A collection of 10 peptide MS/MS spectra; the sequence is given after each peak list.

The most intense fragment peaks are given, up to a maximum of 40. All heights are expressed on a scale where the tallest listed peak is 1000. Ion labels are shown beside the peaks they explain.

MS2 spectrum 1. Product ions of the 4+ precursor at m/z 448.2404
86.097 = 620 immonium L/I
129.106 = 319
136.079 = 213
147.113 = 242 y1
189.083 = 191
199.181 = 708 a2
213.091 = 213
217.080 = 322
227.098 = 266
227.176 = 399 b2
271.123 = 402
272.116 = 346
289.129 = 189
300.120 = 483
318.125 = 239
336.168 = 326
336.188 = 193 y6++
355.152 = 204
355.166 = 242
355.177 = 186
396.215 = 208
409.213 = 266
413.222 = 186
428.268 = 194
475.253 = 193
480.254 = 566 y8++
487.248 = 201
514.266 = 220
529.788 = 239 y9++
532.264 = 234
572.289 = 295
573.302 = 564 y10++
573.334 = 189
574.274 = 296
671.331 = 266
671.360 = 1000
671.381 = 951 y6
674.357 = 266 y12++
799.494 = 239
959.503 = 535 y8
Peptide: LISETTSVC(cam)KPEQVAK, 0.90
Formula: C76H132N20O27S
Error: +1.9 ppm
Intensity explained: 39%
Species: Homo sapiens
Precursor neutral mass: 1788.932 Da

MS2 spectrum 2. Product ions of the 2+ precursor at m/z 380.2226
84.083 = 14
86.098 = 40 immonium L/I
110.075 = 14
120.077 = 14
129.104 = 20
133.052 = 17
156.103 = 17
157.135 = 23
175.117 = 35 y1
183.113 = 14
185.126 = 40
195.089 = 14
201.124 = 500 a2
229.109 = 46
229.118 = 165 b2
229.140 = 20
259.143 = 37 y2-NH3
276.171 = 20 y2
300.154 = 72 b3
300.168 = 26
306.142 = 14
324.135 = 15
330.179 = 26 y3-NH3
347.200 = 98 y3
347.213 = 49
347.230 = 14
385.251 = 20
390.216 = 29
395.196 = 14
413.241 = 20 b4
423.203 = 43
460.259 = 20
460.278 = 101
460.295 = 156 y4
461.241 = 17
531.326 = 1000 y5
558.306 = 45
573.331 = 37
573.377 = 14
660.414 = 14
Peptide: DIAIATR, 0.99
Formula: C32H58N10O11
Error: +2.6 ppm
Intensity explained: 75%
Precursor neutral mass: 758.431 Da

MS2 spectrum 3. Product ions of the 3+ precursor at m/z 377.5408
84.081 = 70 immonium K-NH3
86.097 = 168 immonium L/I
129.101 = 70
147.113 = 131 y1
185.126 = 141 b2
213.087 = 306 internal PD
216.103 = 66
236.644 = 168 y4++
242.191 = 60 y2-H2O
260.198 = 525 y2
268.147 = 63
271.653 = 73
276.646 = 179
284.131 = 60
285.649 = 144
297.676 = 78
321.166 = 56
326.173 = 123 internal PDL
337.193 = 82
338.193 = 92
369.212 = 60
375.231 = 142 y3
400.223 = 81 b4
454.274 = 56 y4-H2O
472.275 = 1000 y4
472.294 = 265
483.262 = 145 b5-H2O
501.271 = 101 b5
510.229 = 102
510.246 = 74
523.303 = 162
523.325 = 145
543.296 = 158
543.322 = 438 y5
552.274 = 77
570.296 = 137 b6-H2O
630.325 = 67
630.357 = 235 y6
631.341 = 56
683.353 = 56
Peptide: LATNTSAPDLK, 0.99
Formula: C48H83N13O18
Error: +2.4 ppm
Intensity explained: 65%
Species: Homo sapiens
Precursor neutral mass: 1129.601 Da

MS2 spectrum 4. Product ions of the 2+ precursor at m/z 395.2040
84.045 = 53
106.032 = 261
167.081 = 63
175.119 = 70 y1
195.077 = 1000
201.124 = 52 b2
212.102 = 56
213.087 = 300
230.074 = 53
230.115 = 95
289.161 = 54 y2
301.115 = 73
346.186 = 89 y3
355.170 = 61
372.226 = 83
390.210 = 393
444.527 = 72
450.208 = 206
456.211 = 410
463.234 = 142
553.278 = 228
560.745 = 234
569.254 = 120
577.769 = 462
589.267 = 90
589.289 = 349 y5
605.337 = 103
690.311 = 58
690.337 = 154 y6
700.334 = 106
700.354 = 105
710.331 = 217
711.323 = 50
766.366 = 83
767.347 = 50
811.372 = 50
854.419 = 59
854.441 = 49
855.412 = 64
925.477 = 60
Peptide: VTGWGNR, 0.90
Formula: C34H52N12O10
Error: +0.6 ppm
Intensity explained: 12%
Species: Bos taurus
Precursor neutral mass: 788.393 Da

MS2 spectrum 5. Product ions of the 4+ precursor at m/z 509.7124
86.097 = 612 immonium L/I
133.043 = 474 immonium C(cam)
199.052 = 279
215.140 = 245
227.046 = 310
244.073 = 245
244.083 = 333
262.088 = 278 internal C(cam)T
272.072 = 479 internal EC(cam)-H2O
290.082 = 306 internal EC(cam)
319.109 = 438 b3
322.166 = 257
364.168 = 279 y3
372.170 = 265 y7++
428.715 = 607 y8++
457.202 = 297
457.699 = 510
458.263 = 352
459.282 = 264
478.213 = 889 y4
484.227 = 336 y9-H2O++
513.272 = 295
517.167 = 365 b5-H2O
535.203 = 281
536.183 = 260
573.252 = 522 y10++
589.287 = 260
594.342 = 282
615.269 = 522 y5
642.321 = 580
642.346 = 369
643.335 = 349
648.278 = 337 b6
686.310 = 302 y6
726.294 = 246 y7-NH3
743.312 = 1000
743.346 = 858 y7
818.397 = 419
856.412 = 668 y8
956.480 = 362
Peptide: TGC(cam)TDINEC(cam)EIGAHNC(cam)GK, 0.99
Formula: C78H126N26O32S3
Error: +0.6 ppm
Intensity explained: 54%
Species: Homo sapiens
Precursor neutral mass: 2034.820 Da

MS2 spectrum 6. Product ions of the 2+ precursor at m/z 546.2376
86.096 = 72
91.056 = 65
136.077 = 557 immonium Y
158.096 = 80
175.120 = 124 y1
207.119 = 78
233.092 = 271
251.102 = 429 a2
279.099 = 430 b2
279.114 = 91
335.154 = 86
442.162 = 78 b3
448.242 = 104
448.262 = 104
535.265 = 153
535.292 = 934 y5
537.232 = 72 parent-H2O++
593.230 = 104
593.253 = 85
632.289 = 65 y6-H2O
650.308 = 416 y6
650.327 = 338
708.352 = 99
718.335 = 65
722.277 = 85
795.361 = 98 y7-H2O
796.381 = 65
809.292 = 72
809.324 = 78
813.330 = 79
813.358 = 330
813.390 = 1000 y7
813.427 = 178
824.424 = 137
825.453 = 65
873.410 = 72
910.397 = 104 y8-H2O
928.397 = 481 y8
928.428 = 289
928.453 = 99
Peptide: YDYDSSSVR, 0.99
Formula: C46H66N12O19
Error: +3.6 ppm
Intensity explained: 59%
Species: Homo sapiens
Precursor neutral mass: 1090.461 Da

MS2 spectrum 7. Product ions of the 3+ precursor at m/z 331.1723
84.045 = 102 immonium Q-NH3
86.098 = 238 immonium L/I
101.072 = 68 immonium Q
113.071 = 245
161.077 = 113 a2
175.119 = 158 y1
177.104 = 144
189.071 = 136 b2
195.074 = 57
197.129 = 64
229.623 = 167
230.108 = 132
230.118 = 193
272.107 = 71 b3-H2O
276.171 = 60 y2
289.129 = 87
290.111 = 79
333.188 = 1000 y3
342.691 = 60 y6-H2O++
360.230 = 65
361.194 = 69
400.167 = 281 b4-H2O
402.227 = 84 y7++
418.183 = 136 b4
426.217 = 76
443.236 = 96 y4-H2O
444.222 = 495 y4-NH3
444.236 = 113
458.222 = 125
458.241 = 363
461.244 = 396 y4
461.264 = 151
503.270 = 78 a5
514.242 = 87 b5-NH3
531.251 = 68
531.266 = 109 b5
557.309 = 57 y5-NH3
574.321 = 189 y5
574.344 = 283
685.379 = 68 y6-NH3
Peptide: GMTQLQGTR, 0.99
Formula: C39H70N14O14S
Error: +3.4 ppm
Intensity explained: 62%
Species: Homo sapiens
Precursor neutral mass: 990.495 Da

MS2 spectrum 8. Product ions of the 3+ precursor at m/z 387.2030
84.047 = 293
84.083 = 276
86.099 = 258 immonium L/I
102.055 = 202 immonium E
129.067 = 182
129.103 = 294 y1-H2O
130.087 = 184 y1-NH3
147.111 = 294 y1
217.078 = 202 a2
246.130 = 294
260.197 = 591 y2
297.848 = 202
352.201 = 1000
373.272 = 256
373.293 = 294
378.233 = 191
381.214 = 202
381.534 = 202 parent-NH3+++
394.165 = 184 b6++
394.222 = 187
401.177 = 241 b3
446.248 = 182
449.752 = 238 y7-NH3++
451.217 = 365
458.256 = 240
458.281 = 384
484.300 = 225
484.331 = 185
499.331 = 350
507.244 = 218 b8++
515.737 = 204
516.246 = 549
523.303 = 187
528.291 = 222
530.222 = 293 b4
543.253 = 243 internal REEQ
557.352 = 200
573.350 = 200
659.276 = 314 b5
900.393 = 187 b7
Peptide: DEREEQLIK, 0.98
Formula: C48H82N14O19
Error: -0.8 ppm
Intensity explained: 38%
Species: Homo sapiens
Precursor neutral mass: 1158.587 Da

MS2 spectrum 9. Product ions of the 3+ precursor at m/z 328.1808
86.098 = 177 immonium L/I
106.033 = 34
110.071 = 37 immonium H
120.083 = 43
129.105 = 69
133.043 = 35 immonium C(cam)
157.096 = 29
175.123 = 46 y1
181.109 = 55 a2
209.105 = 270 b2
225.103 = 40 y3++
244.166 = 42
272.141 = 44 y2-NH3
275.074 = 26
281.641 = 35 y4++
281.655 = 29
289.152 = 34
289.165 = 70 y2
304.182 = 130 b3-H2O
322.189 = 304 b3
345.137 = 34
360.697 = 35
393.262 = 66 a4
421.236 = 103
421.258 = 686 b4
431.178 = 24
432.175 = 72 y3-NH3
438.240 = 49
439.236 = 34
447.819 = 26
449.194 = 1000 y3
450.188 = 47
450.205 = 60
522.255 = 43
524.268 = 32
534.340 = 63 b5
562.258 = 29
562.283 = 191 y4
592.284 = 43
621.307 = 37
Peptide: HAIVIC(cam)NR, 0.99
Formula: C41H71N15O11S
Error: +2.8 ppm
Intensity explained: 79%
Species: Homo sapiens
Precursor neutral mass: 981.521 Da

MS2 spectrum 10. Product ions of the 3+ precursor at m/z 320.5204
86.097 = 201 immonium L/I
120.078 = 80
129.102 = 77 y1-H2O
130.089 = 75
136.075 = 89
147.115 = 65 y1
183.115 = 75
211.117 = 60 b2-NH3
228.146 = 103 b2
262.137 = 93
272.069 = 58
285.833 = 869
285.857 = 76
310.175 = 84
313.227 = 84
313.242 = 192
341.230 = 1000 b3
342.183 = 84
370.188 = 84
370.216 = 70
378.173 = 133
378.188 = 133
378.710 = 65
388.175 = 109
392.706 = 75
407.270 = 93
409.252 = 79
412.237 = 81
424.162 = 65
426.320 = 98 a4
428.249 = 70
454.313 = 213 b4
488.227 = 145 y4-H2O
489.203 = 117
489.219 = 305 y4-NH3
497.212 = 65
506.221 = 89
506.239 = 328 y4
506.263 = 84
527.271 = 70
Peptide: RALIQC(cam)AK, 0.95
Formula: C40H74N14O11S
Error: +1.2 ppm
Intensity explained: 44%
Species: Homo sapiens
Precursor neutral mass: 958.539 Da

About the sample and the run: Taxonomy: Homo sapiens. Raw data were re-searched with three search engines and a combined score under target-decoy FDR control. Runs are repeated analyses of the same fibroblast line, with no experimental groups. The proteins were cleaved with trypsin. Spectra from TripleTOF 5600.